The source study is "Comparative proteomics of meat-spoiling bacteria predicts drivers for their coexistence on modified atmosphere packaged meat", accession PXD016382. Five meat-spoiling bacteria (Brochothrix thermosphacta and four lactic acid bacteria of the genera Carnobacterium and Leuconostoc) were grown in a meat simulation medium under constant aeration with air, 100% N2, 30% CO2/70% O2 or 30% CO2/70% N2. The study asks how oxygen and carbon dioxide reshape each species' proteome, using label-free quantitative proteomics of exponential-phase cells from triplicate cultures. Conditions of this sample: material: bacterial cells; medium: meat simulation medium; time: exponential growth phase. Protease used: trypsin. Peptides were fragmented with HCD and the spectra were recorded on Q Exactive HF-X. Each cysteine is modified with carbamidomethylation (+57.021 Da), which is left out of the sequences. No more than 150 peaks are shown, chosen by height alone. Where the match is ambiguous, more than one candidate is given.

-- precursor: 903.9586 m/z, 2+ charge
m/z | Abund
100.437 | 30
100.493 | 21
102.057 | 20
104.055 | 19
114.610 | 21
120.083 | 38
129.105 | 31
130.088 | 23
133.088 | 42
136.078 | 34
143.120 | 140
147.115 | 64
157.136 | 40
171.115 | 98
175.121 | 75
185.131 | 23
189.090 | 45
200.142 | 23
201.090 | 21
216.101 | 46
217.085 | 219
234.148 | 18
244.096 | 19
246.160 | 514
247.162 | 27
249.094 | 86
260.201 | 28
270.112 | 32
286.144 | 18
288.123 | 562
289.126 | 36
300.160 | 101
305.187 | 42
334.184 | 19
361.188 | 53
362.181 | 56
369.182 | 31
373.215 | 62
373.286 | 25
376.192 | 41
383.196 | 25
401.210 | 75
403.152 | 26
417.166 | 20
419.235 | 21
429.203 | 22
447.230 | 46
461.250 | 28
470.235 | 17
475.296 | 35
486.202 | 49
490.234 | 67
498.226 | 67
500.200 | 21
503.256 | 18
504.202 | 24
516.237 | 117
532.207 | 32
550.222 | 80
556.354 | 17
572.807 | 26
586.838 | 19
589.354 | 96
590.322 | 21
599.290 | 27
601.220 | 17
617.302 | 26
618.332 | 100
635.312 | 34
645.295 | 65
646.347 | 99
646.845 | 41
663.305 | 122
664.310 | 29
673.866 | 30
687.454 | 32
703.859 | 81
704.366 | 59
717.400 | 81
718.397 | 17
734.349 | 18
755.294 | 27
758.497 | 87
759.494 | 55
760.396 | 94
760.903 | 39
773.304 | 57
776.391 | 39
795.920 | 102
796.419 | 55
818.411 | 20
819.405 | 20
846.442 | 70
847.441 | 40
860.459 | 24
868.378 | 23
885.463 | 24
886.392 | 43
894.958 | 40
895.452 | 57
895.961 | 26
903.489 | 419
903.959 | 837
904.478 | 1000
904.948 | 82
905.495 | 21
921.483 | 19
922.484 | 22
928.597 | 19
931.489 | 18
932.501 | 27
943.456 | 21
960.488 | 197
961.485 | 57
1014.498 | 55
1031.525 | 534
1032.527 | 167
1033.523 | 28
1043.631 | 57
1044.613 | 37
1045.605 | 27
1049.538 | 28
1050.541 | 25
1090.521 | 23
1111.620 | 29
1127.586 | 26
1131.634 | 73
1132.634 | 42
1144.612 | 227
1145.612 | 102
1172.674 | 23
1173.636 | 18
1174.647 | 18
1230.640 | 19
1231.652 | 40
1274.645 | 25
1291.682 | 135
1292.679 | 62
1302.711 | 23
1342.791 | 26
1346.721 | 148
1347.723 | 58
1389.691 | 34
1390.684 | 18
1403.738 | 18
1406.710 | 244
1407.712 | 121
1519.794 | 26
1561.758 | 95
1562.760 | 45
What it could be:
  SEAIDFIANEVKEDAR | secure
Elemental formula: C77H123N21O29 | Monoisotopic mass: 1805.8796 Da | Intensity explained: 61% | Bond coverage: 14 of 15 | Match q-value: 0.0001 | Precursor neutral mass: 1805.903 Da | Order not fixed by the main ion series: S1-E2
Peak identities:
102.057,imm. E
120.083,imm. F
157.136,int AI-CO
175.121,y1
185.131,int AI
189.090,a2
201.090,int EA
216.101,int NE-CO
217.085,b2
244.096,int NE
246.160,y2
247.162,y2+i
270.112,b3-H2O
288.123,b3
289.126,b3+i
300.160,int AID
361.188,y3
373.215,a4
376.192,int IDF
383.196,b4-H2O
401.210,b4
429.203,int EAID
447.230,int AIDF
490.234,y4
498.226,b5-H2O
516.237,b5
572.807,y10²⁺
618.332,y5
635.312,a6
645.295,b6-H2O
646.347,y11²⁺
646.845,y11²⁺+i
663.305,b6
664.310,b6+i
703.859,y12²⁺
704.366,y12²⁺+i
717.400,y6
718.397,y6+i
760.396,y13²⁺
760.903,y13²⁺+i
776.391,b7
795.920,y14²⁺
796.419,y14²⁺+i
846.442,y7
847.441,y7+i
894.958,precursor-H2O²⁺
895.452,precursor-NH3²⁺
895.961,precursor-NH3²⁺+i
903.959,precursor²⁺
960.488,y8
961.485,y8+i
1014.498,y9-NH3
1031.525,y9
1032.527,y9+i
1033.523,y9+2i
1090.521,b10
1127.586,y10-NH3
1144.612,y10
1145.612,y10+i
1274.645,y11-NH3
1291.682,y11
1292.679,y11+i
1389.691,y12-NH3
1390.684,y12-NH3+i
1406.710,y12
1407.712,y12+i
1519.794,y13
1561.758,b14
1562.760,b14+i